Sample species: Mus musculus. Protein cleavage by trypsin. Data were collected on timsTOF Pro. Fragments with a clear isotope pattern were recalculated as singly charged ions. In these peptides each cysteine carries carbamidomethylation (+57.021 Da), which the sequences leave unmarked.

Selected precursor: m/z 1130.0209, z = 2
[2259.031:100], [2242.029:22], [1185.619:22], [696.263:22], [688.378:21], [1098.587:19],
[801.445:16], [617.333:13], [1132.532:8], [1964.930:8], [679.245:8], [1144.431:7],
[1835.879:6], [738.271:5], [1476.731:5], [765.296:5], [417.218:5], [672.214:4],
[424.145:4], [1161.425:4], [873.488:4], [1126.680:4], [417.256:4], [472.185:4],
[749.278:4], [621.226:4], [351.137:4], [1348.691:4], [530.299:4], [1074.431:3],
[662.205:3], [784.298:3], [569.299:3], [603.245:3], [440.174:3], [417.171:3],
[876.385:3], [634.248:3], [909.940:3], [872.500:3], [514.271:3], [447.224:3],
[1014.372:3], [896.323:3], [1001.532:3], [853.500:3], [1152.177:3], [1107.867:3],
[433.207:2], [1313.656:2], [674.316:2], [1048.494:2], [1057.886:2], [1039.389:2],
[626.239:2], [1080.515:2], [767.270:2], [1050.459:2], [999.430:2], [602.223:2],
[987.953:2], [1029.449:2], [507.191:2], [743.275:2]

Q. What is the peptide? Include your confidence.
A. YMESNASQYSPEALASIQNR - 0.99

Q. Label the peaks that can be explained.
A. 417.22 y3, 424.15 b3, 530.30 y4, 617.33 y5, 679.25 b6-17, 688.38 y6, 696.26 b6, 765.30 b7-18, 801.45 y7, 872.50 y8, 909.94 y17-17^2, 1001.53 y9, 1048.49 y19^2, 1074.43 b9, 1098.59 y10, 1144.43 b10-17, 1185.62 y11, 1348.69 y12, 1476.73 y13, 1835.88 y17, 1964.93 y18, 2259.03 parent

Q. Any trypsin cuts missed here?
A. None present.